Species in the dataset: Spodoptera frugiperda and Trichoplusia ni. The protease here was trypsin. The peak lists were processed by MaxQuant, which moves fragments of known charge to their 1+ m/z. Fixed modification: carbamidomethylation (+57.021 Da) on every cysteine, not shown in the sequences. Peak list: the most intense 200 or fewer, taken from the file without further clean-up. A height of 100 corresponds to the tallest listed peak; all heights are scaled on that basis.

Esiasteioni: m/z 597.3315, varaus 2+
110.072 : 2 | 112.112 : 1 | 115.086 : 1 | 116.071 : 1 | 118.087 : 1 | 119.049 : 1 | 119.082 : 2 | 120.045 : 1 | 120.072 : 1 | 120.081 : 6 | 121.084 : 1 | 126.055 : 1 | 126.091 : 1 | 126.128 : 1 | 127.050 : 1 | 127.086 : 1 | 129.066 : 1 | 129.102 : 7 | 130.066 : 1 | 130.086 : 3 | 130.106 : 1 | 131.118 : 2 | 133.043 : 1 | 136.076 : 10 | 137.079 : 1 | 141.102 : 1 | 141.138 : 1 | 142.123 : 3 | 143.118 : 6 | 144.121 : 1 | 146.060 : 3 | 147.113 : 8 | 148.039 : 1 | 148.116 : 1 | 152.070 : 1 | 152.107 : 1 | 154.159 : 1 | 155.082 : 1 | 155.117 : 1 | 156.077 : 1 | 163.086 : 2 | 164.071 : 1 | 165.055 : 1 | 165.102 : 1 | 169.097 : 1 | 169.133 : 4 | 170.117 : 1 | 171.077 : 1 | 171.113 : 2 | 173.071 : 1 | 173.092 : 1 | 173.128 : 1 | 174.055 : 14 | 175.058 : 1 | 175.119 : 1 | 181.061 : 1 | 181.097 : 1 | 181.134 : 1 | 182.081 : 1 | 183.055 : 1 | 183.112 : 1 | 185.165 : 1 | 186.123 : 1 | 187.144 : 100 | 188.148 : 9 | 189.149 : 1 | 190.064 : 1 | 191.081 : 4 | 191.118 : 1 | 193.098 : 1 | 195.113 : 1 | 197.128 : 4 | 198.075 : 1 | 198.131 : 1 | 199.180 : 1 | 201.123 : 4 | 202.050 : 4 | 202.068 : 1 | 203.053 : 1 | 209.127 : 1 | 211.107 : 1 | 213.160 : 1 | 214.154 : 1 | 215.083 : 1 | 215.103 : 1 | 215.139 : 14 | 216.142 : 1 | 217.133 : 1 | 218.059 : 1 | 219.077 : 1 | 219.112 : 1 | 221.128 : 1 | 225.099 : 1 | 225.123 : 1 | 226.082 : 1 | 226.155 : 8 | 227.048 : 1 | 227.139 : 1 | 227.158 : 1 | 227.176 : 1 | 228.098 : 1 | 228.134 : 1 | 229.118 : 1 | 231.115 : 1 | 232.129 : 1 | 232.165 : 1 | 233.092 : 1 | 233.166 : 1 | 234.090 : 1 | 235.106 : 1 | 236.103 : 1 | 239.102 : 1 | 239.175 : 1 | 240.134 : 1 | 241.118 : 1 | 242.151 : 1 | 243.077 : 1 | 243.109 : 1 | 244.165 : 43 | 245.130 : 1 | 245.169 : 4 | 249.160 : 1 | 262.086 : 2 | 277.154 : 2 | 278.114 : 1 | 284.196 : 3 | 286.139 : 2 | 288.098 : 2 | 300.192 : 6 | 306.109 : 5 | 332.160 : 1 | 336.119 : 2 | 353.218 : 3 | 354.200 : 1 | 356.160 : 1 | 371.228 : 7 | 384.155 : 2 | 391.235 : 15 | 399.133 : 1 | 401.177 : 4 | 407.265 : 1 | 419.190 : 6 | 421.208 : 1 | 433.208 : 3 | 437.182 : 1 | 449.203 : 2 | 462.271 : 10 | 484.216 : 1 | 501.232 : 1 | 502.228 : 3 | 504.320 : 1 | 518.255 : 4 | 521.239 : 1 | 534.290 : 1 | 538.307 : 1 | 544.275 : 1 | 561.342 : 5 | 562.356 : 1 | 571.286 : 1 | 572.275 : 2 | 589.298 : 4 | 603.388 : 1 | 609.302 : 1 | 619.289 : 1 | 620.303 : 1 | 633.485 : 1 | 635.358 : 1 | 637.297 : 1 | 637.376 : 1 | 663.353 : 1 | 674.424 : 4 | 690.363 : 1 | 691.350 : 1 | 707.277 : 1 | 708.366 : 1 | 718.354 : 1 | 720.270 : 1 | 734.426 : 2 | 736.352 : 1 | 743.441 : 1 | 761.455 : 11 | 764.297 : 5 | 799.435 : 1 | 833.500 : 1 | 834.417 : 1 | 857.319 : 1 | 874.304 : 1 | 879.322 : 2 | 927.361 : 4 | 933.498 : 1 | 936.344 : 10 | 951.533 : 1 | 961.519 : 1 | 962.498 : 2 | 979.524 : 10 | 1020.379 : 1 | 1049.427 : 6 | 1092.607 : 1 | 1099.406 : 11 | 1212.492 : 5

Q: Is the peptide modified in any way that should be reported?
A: Yes. Modification entry: dioxidation on W3.

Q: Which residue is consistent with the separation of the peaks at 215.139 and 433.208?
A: The observed gap, 218.069, agrees with the residue mass of tryptophan (W) with dioxidation, 218.069.

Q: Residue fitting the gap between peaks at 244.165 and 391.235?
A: A difference of 147.070 is observed; it matches phenylalanine (F), residue mass 147.068.

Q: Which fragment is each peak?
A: {"147.113": "y1 +K", "244.165": "y2 +P", "391.235": "y3 +F", "462.271": "y4 +A", "561.342": "y5 +V", "674.424": "y6 +L", "761.455": "y7 +S", "979.524": "y8 +W[Dioxidation]", "1092.607": "y9 +L", "215.139": "b2 +TL", "433.208": "b3 +W[Dioxidation]", "129.102": "y1-H2O", "130.086": "y1-NH3", "226.155": "y2-H2O", "227.139": "y2-NH3", "743.441": "y7-H2O", "961.519": "y8-H2O", "962.498": "y8-NH3", "197.128": "b2-H2O", "502.228": "b4-H2O", "187.144": "a2", "143.118": "internal VA-CO", "171.113": "internal VA", "173.128": "internal SL-CO", "183.112": "internal SL-H2O", "185.165": "internal LV-CO", "191.118": "internal AF-CO", "201.123": "internal SL", "213.160": "internal LV", "217.133": "internal FP-CO", "219.112": "internal AF", "245.130": "internal FP", "278.114": "internal W[Dioxidation]S-CO", "284.196": "internal LVA", "288.098": "internal W[Dioxidation]S-H2O", "300.192": "internal SLV", "306.109": "internal W[Dioxidation]S", "332.160": "internal LW[Dioxidation]", "371.228": "internal SLVA", "419.190": "internal LW[Dioxidation]S", "120.081": "immonium F", "121.084": "immonium F iso1", "130.106": "y1-H2O iso1", "144.121": "internal VA-CO iso1", "148.116": "y1 iso1", "188.148": "a2 iso1", "189.149": "a2 iso2", "198.131": "b2-H2O iso1", "216.142": "b2 iso1", "227.158": "y2-H2O iso1", "245.169": "y2 iso1"}

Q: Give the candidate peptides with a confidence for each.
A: TLW[Dioxidation]SLVAFPK 0.90

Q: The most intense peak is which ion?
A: The identity of the m/z 187.144 peak is a2: the first 2 residues (TL), charge 1+, minus CO.